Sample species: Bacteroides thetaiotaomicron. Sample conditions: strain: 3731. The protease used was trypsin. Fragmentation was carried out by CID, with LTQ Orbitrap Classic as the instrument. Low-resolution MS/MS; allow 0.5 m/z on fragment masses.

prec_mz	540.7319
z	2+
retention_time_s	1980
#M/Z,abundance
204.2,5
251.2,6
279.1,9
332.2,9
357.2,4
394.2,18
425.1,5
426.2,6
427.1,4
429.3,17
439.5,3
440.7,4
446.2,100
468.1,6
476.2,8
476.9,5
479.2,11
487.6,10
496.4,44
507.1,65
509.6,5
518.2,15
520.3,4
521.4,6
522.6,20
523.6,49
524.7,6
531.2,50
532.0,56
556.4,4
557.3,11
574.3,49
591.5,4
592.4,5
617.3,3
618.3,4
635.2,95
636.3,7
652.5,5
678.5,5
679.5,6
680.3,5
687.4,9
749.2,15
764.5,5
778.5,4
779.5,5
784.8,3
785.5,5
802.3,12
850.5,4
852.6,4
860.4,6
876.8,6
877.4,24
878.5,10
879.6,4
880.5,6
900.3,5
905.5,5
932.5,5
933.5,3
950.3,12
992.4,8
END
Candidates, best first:
#1 DYDIQNQNA (confidence 99%)
Formula: C44H65N13O19
Matched intensity: 56%
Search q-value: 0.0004
Protein match: Large ribosomal subunit protein uL16 (rplP, Q8A483)
Residues: 136-144
Organism: Bacteroides thetaiotaomicron
Order not fixed by the main ion series: D1-Y2, N8-A9
Fragment ions:
y2+: 204.2
a2+: 251.2
b2+: 279.1
y3+: 332.2
b3+: 394.2
y4+: 446.2
b4+: 507.1
parent-H2O++: 532.0
y5-NH3+: 557.3
y5+: 574.3
b5-H2O+: 617.3
b5-NH3+: 618.3
b5+: 635.2
b5+ iso1: 636.3
y6+: 687.4
b6+: 749.2
y7-NH3+: 785.5
y7+: 802.3
b7-NH3+: 860.4
b7+: 877.4
b7+ iso1: 878.5